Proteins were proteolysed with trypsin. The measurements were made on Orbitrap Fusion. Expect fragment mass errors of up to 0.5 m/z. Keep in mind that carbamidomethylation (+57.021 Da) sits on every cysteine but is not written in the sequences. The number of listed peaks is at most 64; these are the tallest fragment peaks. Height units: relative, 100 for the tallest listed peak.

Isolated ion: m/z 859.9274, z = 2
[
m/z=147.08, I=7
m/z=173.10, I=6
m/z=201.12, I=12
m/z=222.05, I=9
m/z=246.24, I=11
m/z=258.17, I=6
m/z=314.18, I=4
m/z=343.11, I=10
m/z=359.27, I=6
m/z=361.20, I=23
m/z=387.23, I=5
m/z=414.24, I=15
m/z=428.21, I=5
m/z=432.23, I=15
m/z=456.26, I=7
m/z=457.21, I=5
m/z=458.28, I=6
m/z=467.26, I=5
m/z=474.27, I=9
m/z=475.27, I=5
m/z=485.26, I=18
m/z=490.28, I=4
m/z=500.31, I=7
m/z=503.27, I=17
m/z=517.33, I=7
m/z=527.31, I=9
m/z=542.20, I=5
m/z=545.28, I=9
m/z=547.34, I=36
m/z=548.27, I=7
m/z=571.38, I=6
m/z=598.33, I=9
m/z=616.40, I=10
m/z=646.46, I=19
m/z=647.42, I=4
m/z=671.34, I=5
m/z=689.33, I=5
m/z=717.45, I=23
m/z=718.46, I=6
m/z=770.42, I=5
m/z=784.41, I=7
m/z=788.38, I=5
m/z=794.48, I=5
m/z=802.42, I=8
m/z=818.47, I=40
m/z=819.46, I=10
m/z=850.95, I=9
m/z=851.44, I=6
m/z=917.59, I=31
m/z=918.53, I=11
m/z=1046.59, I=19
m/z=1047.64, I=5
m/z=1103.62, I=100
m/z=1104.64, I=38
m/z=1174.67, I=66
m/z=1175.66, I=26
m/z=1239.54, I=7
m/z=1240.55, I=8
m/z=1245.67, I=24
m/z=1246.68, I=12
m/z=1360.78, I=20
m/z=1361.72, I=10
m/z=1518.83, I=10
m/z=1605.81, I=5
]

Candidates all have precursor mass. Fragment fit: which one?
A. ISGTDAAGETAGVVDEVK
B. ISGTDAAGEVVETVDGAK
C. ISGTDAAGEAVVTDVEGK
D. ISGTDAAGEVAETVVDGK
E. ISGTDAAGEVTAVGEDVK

E fits best. Looking at matched b and y ions, we get 18 for A, 17 for B, 18 for C, 18 for D and 23 for E.

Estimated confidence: 0.99
Explained peaks: {"147.08": "y1", "173.10": "a2", "201.12": "b2", "246.24": "y2", "258.17": "b3", "359.27": "b4", "361.20": "y3", "456.26": "b5-H2O", "474.27": "b5", "490.28": "y4", "517.33": "a6", "527.31": "b6-H2O", "545.28": "b6", "547.34": "y5", "548.27": "y5+i", "598.33": "b7-H2O", "616.40": "b7", "646.46": "y6", "647.42": "y6+i", "717.45": "y7", "718.46": "y7+i", "784.41": "b9-H2O", "794.48": "y17-H2O(2+)", "802.42": "b9", "818.47": "y8", "819.46": "y8+i", "850.95": "p-H2O(2+)", "917.59": "y9", "918.53": "y9+i", "1046.59": "y10", "1047.64": "y10+i", "1103.62": "y11", "1104.64": "y11+i", "1174.67": "y12", "1175.66": "y12+i", "1245.67": "y13", "1246.68": "y13+i", "1360.78": "y14", "1361.72": "y14+i", "1518.83": "y16", "1605.81": "y17"}